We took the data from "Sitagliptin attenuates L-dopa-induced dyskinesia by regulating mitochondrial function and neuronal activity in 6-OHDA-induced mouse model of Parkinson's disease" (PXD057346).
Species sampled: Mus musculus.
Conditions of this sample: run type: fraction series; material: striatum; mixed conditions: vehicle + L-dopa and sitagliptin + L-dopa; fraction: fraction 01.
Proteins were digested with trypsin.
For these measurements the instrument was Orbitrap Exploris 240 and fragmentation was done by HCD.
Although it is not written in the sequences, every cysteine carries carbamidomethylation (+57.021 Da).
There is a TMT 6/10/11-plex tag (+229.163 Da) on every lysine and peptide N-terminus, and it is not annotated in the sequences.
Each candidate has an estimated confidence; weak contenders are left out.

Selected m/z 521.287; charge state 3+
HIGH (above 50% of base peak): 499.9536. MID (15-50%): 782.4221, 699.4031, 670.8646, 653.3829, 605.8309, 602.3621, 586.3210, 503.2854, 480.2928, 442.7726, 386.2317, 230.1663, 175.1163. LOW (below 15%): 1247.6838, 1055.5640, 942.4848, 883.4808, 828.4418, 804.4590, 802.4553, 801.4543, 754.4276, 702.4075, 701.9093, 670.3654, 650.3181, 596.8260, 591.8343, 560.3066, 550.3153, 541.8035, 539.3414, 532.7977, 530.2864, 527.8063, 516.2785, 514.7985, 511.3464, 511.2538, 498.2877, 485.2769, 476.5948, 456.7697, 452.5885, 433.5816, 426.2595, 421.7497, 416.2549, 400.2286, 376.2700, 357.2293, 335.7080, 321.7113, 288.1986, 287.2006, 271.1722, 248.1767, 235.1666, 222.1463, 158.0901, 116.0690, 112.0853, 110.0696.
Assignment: GRLNELM(ox)SQIR, probability 99%
Mods: oxidation on M7
Elemental formula: C62[13C]4H117N20[15N]O20S
Theoretical neutral mass: 1560.8609 Da
Backbone bonds with an ion: 8 of 10
From protein: Nuclear pore complex protein Nup54 (Nup54, Q8BTS4)
Residues: 432-442
Organism: Mus musculus
Order not fixed by the main ion series: G1-R2, L3-N4
Interpreted peaks:
175.1163 y1
288.1986 y2
416.2549 y3
503.2854 y4
650.3181 y5
222.1463 b2++
335.7080 b4++
400.2286 b5++
456.7697 b6++
530.2864 b7++
158.0901 y1-NH3
271.1722 y2-NH3
485.2769 y4-H2O
586.3210 y5-CH4SO
699.4031 y6-CH4SO
828.4418 y7-CH4SO
942.4848 y8-CH4SO
1055.5640 y9-CH4SO
426.2595 b2-NH3
539.3414 b3-NH3
653.3829 b4-NH3
782.4221 b5-NH3
499.9536 parent-CH4SO+++
112.0853 immonium R-NH3
230.1663 whole tag